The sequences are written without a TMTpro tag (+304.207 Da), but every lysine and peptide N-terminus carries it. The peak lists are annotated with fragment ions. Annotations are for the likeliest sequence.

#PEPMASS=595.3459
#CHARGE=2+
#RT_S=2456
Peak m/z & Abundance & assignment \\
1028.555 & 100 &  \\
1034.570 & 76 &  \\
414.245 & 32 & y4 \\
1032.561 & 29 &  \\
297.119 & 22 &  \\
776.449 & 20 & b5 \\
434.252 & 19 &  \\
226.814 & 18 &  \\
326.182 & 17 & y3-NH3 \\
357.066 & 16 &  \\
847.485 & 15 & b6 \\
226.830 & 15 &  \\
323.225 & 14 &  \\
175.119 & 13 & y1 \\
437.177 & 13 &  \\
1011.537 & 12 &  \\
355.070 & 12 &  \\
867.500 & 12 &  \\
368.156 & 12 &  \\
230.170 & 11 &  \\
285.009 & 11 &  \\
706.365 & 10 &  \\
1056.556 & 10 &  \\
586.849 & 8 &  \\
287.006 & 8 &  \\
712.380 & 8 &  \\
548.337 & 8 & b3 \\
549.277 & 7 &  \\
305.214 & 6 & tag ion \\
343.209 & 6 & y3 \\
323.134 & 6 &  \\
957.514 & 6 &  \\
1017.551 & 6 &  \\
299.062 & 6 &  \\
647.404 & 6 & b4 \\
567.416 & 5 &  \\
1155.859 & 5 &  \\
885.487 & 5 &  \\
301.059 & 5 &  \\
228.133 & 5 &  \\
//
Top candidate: GVSVEAPAR
How sure: 99%
Mods: only the fixed ones
Elemental formula: C45[13C]7H89N13[15N]2O16
Monoisotopic mass: 1188.6787 Da
Error: -1.2 ppm
Share of listed intensity explained: 20%
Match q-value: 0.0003
Order not fixed by the main ion series: G1-S3, P7-A8

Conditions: Proteolysis: trypsin. Mass spectrometer used: Orbitrap Fusion Lumos.